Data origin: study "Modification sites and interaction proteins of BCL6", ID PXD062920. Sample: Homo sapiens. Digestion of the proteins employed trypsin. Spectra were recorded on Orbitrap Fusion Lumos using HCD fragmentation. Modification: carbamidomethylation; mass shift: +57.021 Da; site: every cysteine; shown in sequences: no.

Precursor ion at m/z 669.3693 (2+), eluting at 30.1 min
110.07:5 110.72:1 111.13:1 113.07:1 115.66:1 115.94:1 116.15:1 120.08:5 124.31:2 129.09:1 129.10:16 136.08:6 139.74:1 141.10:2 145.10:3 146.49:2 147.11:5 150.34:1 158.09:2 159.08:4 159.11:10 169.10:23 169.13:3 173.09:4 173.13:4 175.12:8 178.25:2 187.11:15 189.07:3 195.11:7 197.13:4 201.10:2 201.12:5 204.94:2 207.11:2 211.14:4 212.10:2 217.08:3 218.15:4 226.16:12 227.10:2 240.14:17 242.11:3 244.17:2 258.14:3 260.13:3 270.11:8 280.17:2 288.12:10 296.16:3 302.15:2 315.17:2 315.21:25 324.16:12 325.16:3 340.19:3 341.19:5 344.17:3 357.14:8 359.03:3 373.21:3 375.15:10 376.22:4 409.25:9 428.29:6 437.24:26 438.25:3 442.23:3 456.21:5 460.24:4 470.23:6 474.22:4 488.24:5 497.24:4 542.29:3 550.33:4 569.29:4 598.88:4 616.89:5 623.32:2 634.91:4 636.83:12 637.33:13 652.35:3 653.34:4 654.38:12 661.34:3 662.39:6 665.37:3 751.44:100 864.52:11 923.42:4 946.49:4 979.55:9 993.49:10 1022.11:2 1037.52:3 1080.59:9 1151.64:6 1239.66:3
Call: VSATDLPPELPKA
Confidence: 99%
Chemical formula: C60H100N14O20 | Calculated monoisotopic mass: 1336.7238 Da | Precursor mass error: +0.2 ppm | Backbone bonds with an ion: 9 of 12 | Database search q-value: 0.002 | Protein: B-cell lymphoma 6 protein (BCL6, P41182) | Organism: Homo sapiens | Cleavage: one end was not made by the enzyme | Order not fixed by the main ion series: V1-S2, P8-E9, K12-A13
Ions assigned: internal AT-CO = 145.10; internal SA = 159.08; a2 = 159.11; b2-H2O = 169.10; internal AT = 173.09; b2 = 187.11; internal PP = 195.11; y2-NH3 = 201.12; internal LP = 211.14; internal TD = 217.08; y2 = 218.15; internal PK = 226.16; internal PE = 227.10; b3-H2O = 240.14; internal SAT-H2O = 242.11; b3 = 258.14; internal SAT = 260.13; internal ATD-H2O = 270.11; internal ATD = 288.12; y3 = 315.21; internal PPE = 324.16; internal PEL = 340.19; b4-H2O = 341.19; internal SATD = 375.15; y7 2+ = 376.22; y4 = 428.29; internal LPPE = 437.24; b5-H2O = 456.21; b5 = 474.22; b6-H2O = 569.29; y6 = 654.38; internal PPELPK = 662.39; y7 = 751.44; y8 = 864.52; y9 = 979.55; y10 = 1080.59; y11 = 1151.64